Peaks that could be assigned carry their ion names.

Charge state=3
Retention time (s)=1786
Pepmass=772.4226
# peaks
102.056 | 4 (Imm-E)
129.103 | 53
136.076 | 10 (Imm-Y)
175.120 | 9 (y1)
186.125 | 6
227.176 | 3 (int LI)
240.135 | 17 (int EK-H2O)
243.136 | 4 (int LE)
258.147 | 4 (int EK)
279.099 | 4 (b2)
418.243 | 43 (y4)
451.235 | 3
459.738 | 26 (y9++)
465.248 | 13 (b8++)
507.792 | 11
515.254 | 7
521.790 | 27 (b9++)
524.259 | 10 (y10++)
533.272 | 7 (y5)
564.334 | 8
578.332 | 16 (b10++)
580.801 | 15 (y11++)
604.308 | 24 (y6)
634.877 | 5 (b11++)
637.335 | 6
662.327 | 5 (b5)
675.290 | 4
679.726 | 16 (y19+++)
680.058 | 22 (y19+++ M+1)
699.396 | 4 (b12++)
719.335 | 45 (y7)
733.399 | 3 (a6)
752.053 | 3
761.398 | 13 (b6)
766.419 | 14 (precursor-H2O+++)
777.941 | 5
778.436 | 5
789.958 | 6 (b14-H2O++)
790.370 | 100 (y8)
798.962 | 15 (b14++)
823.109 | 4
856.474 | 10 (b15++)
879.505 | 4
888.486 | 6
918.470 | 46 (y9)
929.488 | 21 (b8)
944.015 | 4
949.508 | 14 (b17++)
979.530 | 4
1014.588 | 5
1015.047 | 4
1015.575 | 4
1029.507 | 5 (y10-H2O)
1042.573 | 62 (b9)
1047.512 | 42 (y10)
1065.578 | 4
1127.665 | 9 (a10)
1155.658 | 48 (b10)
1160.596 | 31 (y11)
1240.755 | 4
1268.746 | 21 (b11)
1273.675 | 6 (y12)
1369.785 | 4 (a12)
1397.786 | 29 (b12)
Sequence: YDVQRVPALILEKADADSGVR (confident)
Mods: none
Explained intensity: 84%
Backbone bonds with an ion: 14 of 20
Source protein: Glutaredoxin-related protein (DEACI_1336, A0A8S0W7Q1)
Order not fixed by the main ion series: Y1-D2, V3-R5, P7-A8, S18-V20

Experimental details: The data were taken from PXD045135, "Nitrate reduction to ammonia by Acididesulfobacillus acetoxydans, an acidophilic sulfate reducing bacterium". The sample analysed here came from Acididesulfobacillus acetoxydans. Sample details: strain: DSM 29876; material: cells; medium: anoxic basal medium with glycerol and yeast extract; time: mid-exponential phase; treatment: nitrate as electron acceptor (20 mM nitrate). Digestion enzyme: trypsin. Tandem mass spectra were obtained on Orbitrap Exploris 480 by means of HCD fragmentation.